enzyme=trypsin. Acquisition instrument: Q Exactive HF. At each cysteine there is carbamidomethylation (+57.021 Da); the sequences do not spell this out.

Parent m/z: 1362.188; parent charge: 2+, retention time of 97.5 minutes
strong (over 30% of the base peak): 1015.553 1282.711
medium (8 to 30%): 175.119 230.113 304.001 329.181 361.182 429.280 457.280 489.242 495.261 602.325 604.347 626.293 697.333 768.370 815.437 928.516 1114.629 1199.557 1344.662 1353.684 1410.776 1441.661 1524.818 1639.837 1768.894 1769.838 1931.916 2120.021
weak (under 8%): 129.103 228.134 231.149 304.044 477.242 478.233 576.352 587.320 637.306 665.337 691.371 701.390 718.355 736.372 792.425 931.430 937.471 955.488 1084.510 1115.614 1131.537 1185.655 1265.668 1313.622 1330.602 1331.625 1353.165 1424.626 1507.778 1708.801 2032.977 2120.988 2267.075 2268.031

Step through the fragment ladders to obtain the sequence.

The 2+ precursor ion, m/z 1362.188, has neutral mass 2722.361 Da.

From a start of water plus a proton (19.018), the y ions read from the C-terminal end:
y1 175.119: +156.101 = R
y? 361.182: +186.063 = a gap that could be W, or A + D, or E + G
y? 489.242: +128.060 = Q
y? 602.325: +113.083 = L/I
y? 701.390: +99.065 = V
y? 815.437: +114.047 = N
y? 928.516: +113.079 = L/I
y? 1015.553: +87.037 = S
y? 1114.629: +99.076 = V
y? 1185.655: +71.026 = A
y? 1282.711: +97.056 = P
y? 1410.776: +128.065 = Q
y? 1524.818: +114.042 = N
y? 1639.837: +115.019 = D
y? 1768.894: +129.057 = E
y? 2120.021: +351.127 = a gap of unknown composition
y? 2267.075: +147.054 = F
End of the y ladder to MH+: 456.29 = a gap of unknown composition

b ladder (N-terminus first), start = proton (1.007):
b? 457.280: +456.273 = a gap of unknown composition
b? 604.347: +147.067 = F
b? 691.371: +87.024 = S
b? 792.425: +101.054 = T
b? 955.488: +163.063 = Y
b? 1199.557: +244.069 = a gap that could be D + E, or M(+15.99) + P
b? 1441.661: +242.104 = a gap that could be N + Q
b? 1708.801: +267.140 = a gap of unknown composition

Combined: <gap 456.273>FSTYEDNQPAVSLNVLQ<gap 186.063>R. These steps give only the mass of each gap. Read L as L or I.

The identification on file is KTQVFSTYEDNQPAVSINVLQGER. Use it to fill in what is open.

KTQV weighs 456.270, for the gap of 456.273.
GE weighs 186.064, for the gap of 186.063.
Its calculated mass is 2722.356 Da, and the precursor gives 2722.361.

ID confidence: 0.99
Identified fragments:
175.119 → y1
228.134 → int(QV)
230.113 → int(TQ)
329.181 → int(TQV)
361.182 → y3
429.280 → a4
457.280 → b4
489.242 → y4
576.352 → a5
587.320 → b5-NH3
602.325 → y5
604.347 → b5
691.371 → b6
701.390 → y6
792.425 → b7
815.437 → y7
928.516 → y8
937.471 → b8-H2O
955.488 → b8
1015.553 → y9
1084.510 → b9
1114.629 → y10
1185.655 → y11
1199.557 → b10
1265.668 → y12-NH3
1282.711 → y12
1313.622 → b11
1353.165 → prec-H2O 2+
1353.684 → prec-NH3 2+
1410.776 → y13
1424.626 → b12-NH3
1441.661 → b12
1507.778 → y14-NH3
1524.818 → y14
1639.837 → y15
1708.801 → b15
1768.894 → y16
1931.916 → y17
2032.977 → y18
2120.021 → y19
2267.075 → y20